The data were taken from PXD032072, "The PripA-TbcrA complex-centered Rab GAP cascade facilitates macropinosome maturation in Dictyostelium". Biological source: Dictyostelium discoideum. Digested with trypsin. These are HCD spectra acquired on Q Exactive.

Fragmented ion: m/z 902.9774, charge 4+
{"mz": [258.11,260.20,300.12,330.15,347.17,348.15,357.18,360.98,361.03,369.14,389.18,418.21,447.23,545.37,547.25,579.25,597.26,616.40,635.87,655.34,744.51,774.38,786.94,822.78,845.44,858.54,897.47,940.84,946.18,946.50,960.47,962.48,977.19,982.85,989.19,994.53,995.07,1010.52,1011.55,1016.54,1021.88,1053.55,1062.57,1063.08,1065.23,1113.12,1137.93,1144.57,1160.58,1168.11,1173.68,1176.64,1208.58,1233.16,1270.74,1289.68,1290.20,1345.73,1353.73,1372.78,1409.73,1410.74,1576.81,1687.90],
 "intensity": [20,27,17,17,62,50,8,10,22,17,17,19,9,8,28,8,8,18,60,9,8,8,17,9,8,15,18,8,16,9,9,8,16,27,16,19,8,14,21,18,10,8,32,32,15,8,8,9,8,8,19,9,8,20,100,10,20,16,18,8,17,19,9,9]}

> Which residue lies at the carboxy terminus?
Lysine (K)

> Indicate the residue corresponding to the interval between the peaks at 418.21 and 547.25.
Gap 129.04: glutamate (E), residue mass 129.04.

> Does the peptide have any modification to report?
None to report.

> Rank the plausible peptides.
1) AQFAEVQEQLNQVHSLVDSNTPSDLNKAATILK [99%]

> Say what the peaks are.
y_2 260.20
y_5 545.37
y_6 616.40
y_7 744.51
y_8 858.54
y_11 1173.68
y_12 1270.74
y_12^2 635.87
y_15^2 786.94
y_16 1687.90
y_20^2 1062.57
y_23^2 1233.16
y_24^2 1289.68
y_25^2 1353.73
b_3 347.17
b_4 418.21
b_5 547.25
b_7 774.38
b_10 1144.57
y_20-H2O^2 1053.55
y_26-NH3^2 1409.73
b_3-NH3 330.15
QE internal 258.11
PSD internal 300.12
EVQ internal 357.18
FAEV internal 447.23
PSDLNK internal 655.34

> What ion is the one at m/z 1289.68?
m/z: 1289.68 | Ion: y_24^2 | Description: the last 24 residues (LNQVHSLVDSNTPSDLNKAATILK), charge 2+

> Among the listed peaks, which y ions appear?
y2, y5, y6, y7, y8, y11, y12, y15, y16, y20, y23, y24 and y25.

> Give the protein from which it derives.
PH domain-containing protein DDB_G0275795 (DDB_G0275795, Q1ZXL0), residues 6 to 38.

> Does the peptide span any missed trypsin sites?
Yes; the enzyme missed 1, after K27.